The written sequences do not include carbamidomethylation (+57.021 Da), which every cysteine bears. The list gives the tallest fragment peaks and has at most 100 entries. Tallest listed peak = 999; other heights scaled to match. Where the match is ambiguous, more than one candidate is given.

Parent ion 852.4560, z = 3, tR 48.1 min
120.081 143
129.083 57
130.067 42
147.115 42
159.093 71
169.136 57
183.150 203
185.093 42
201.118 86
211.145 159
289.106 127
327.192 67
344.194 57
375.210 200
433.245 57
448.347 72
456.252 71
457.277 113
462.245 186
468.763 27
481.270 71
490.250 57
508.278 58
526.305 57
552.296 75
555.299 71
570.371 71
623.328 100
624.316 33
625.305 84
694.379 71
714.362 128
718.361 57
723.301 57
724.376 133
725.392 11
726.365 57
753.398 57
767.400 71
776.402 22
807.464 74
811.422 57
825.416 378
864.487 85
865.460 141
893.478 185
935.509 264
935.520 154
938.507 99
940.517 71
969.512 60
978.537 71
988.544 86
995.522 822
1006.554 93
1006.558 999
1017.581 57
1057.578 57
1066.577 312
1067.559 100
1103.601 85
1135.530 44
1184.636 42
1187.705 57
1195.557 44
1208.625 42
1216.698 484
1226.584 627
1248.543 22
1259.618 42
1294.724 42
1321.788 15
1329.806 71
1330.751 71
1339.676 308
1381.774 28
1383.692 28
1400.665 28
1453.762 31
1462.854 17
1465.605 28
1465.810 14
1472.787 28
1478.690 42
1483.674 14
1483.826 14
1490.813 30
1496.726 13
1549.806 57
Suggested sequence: IPDSLPLAGAAPLLCAGITVYSPMK
How sure: 99%
Could also be: n/a
Mods: only the fixed ones; Molecular formula: C116H191N27O33S2; Monoisotopic mass: 2554.3539 Da; Precursor mass error: -3.0 ppm; Share of listed intensity explained: 62%; Cleavages seen: 18 of 24
Peak labels:
y1	147.115
y3	375.210
y4	462.245
y5	625.305
y6	724.376
y7	825.416
y8	938.507
y9	995.522
y10	1066.577
y11	1226.584
y12	1339.676
y14	1549.806
b2	211.145
b6	623.328
b8	807.464
b9	864.487
b10	935.520
b11	1006.558
b12	1103.601
b13	1216.698
y13-NH3^2	718.361
y20-H2O^2	1006.554
b5-H2O	508.278
b11-H2O	988.544
a2	183.150
int SP	185.093
int PLLCA	555.299

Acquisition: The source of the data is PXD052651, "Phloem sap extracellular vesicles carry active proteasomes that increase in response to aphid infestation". The sample derives from Cucumis melo var. momordica. Sample conditions: material: phloem sap extracellular vesicles. The enzyme used for digestion was trypsin. Instrument used: TripleTOF 5600.